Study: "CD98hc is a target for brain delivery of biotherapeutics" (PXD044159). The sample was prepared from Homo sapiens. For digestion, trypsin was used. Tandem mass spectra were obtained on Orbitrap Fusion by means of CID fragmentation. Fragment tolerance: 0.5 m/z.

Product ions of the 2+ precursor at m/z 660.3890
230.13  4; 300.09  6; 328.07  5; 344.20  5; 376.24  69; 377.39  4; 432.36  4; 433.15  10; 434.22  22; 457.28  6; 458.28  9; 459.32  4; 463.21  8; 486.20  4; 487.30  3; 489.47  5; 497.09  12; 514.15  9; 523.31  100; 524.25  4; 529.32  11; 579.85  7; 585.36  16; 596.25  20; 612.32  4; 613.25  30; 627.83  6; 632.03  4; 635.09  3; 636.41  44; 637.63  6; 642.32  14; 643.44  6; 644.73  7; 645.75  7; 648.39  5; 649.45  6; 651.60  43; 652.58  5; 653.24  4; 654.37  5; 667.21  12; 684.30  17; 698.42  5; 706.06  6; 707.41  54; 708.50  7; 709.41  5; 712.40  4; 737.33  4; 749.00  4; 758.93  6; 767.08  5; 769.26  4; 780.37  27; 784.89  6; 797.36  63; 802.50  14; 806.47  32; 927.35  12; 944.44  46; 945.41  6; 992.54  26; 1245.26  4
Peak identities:
- 300.09: a4
- 328.07: b4
- 376.24: y1
- 377.39: y1 M+1
- 486.20: a5
- 497.09: b5-NH3 or y6^2
- 514.15: b5
- 523.31: y2
- 524.25: y2 M+1
- 596.25: b6-NH3
- 613.25: b6
- 636.41: y3
- 651.60: p-H2O^2
- 667.21: b7-NH3
- 684.30: b7
- 707.41: y4
- 708.50: y4 M+1
- 780.37: b8-NH3
- 797.36: b8
- 806.47: y5
- 927.35: b9-NH3
- 944.44: b9
- 945.41: b9 M+1
- 992.54: y6
Possible identities:
1) GGNVWVALFK(+229.16) - very strong, 99%
PTMs: a TMT 6/10/11-plex tag on K10 | Elemental formula: C61[13C]4H99N14[15N]O14 | Precursor mass error: +2.6 ppm | Explained intensity: 71% | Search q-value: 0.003 | Source protein: Collagen alpha-1(VIII) chain (COL8A1, P27658) | Neutral mass: 1318.763 Da | Residues whose order the peaks leave open: G1-V4